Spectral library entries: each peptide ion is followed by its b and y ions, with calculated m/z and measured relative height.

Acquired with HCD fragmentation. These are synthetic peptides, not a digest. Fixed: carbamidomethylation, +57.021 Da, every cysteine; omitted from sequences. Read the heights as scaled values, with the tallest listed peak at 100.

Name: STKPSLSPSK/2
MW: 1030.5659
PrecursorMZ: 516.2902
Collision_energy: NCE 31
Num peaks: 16
147.113 18 y1
189.087 1 b2
234.145 1 y2
309.676 1 y6++
399.721 1 b8++
414.235 9 b4
443.237 1 b9++
472.774 1 y9++
501.267 11 b5
531.314 15 y5
614.351 2 b6
618.346 100 y6
715.398 1 y7
798.436 1 b8
885.468 1 b9
944.541 3 y9

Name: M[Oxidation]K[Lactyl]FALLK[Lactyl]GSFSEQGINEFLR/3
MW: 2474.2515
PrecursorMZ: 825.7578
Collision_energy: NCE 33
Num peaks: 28
175.119 25 y1
288.203 10 y2
348.159 30 b2
435.271 22 y3
488.764 1 y8++
495.227 25 b3
496.778 12 b7++
525.289 6 b8++
564.314 13 y4
566.264 32 b4
568.805 2 b9++
678.357 49 y5
679.348 47 b5
791.441 18 y6
792.432 49 b6
842.916 2 b14++
848.462 100 y7
976.521 55 y8
992.549 13 b7
1049.570 5 b8
1105.564 35 y9
1136.602 5 b9
1192.596 67 y10
1339.664 18 y11
1426.696 7 y12
1483.718 27 y13
1683.834 1 y14
1684.825 1 b14

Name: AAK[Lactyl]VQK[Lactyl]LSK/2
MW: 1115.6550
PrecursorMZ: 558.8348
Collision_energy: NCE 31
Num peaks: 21
143.081 32 b2
147.113 16 y1
234.145 33 y2
274.176 2 y4++
343.198 91 b3
347.229 19 y3
385.724 1 b6++
387.740 1 y6++
442.266 11 b4
485.782 1 b8++
487.798 28 y7++
523.316 10 y8++
547.345 23 y4
570.325 2 b5
675.404 60 y5
770.441 4 b6
774.472 100 y6
883.525 1 b7
970.557 1 b8
974.588 33 y7
1045.625 2 y8

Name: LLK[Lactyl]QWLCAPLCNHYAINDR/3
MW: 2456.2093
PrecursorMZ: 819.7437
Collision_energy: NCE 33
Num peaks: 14
175.119 65 y1
227.175 29 b2
290.146 8 y2
404.189 28 y3
427.292 100 b3
444.720 7 y7++
517.273 21 y4
555.350 14 b4
588.310 49 y5
741.429 12 b5
751.373 56 y6
888.432 38 y7
1002.475 39 y8
1162.506 12 y9

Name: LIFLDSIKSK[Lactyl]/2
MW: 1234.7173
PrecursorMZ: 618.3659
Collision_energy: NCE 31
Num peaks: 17
219.134 41 y1
227.175 70 b2
306.166 4 y2
374.244 20 b3
375.206 1 y6++
431.748 1 y7++
434.261 34 y3
487.328 5 b4
505.282 8 y8++
509.303 1 b9++
547.345 9 y4
634.377 27 y5
689.387 1 b6
749.404 78 y6
862.488 52 y7
1009.556 100 y8
1122.641 6 y9

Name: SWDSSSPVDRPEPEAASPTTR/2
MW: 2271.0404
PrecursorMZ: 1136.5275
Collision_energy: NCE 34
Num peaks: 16
175.119 25 y1
274.119 5 b2
389.146 7 b3
474.267 8 y4
476.178 4 b4
656.336 100 y12++
703.373 11 y7
811.910 6 y15++
855.426 4 y16++
898.942 4 y17++
929.469 28 y9
942.458 71 y18++
1117.491 6 b10
1155.564 28 y11
1343.586 14 b12
1569.682 5 b14

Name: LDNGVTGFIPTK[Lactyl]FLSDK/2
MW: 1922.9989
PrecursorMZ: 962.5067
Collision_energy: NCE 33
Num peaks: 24
147.113 4 y1
229.118 8 b2
262.140 4 y2
343.161 3 b3
349.172 10 y3
400.183 14 b4
462.256 10 y4
499.251 3 b5
504.274 1 y8++
600.299 1 b6
609.324 18 y5
657.320 1 b7
791.430 1 y14++
804.389 2 b8
809.440 10 y6
910.488 5 y7
917.473 1 b9
1007.541 100 y8
1120.625 21 y9
1267.693 8 y10
1324.715 19 y11
1425.762 36 y12
1524.831 3 y13
1581.852 2 y14

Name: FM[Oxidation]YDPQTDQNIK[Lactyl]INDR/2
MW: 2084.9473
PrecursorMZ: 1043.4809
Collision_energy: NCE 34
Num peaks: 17
175.119 43 y1
290.146 9 y2
295.111 60 b2
404.189 41 y3
458.174 10 b3
517.273 35 y4
573.201 15 b4
717.389 57 y5
757.384 25 y12++
830.473 10 y6
944.516 21 y7
1072.575 42 y8
1187.601 38 y9
1288.649 38 y10
1416.708 7 y11
1513.760 100 y12
1628.787 12 y13

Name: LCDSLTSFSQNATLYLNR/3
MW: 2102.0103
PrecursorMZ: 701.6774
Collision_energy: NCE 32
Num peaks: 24
175.119 80 y1
201.627 1 y3++
274.122 60 b2
283.158 1 y4++
289.162 66 y2
389.149 15 b3
402.246 96 y3
425.743 15 y7++
476.181 21 b4
565.309 75 y4
590.309 9 y10++
678.393 65 y5
690.313 12 b6
777.345 5 b7
779.441 100 y6
814.426 1 y14++
850.478 25 y7
964.521 42 y8
1092.580 4 y9
1179.612 9 y10
1324.584 1 b12
1326.680 1 y11
1514.760 3 y13
1627.844 1 y14

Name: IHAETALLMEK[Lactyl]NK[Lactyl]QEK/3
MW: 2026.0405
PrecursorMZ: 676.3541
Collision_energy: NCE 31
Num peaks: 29
147.113 4 y1
226.119 1 b4++
251.150 1 b2
276.155 2 y2
312.161 3 b6++
322.187 2 b3
368.703 1 b7++
404.214 1 y3
425.245 1 b8++
451.230 1 b4
459.748 1 y6++
552.278 1 b5
555.287 3 b10++
589.790 1 y8++
604.330 1 y4
623.315 6 b6
655.345 4 b11++
718.373 3 y5
736.399 8 b7
788.916 1 y12++
849.483 3 b8
876.453 1 b14++
918.489 3 y6
957.485 1 y15++
980.523 1 b9
1047.532 3 y7
1109.566 100 b10
1178.572 2 y8
1423.725 1 b12